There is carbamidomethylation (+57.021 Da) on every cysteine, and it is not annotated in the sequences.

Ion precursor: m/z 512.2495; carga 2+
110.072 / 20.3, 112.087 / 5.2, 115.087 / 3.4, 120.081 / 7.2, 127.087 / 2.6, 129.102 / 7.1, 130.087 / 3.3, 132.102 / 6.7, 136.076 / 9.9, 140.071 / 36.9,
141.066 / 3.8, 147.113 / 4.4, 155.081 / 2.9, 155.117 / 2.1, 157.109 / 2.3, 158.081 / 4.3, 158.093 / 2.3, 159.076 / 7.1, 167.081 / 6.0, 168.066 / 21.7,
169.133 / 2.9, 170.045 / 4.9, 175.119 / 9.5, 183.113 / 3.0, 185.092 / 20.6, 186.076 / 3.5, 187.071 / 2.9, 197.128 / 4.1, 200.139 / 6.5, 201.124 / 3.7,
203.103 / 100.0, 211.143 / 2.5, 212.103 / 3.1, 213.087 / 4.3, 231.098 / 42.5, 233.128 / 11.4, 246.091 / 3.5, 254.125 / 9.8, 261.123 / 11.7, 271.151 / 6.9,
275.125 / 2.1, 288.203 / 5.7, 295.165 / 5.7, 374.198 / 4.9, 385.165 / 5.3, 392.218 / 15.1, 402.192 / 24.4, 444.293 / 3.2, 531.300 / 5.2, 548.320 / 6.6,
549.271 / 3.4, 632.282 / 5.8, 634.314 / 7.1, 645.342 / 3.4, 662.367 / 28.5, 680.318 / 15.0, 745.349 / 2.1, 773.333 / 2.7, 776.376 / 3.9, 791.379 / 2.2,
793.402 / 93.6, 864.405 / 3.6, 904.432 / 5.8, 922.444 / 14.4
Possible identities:
  TEMNRPYL	99%
Modifications: none | Calculated monoisotopic mass: 1022.4855 Da | Precursor error: -1.0 ppm | Precursor neutral mass: 1022.484 Da
Fragment assignments: y1 132.10 | y2 295.17 | y3 392.22 | y4 548.32 | y5 662.37 | y6 793.40 | y7 922.44 | b2 231.10 | b5 632.28 | y5-NH3 645.34 | y6-NH3 776.38 | y7-H2O 904.43 | b2-H2O 213.09 | a2 203.10 | PY-CO internal 233.13 | MN internal 246.09 | PY internal 261.12 | NR internal 271.15 | MNR internal 402.19 | immonium R-NH3 112.09 | immonium Y 136.08

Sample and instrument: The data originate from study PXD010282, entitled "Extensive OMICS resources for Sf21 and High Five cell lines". Organisms in this study: Spodoptera frugiperda and Trichoplusia ni. Digestion enzyme: trypsin. Fragment peaks have been charge-reduced to 1+ wherever their charge could be determined.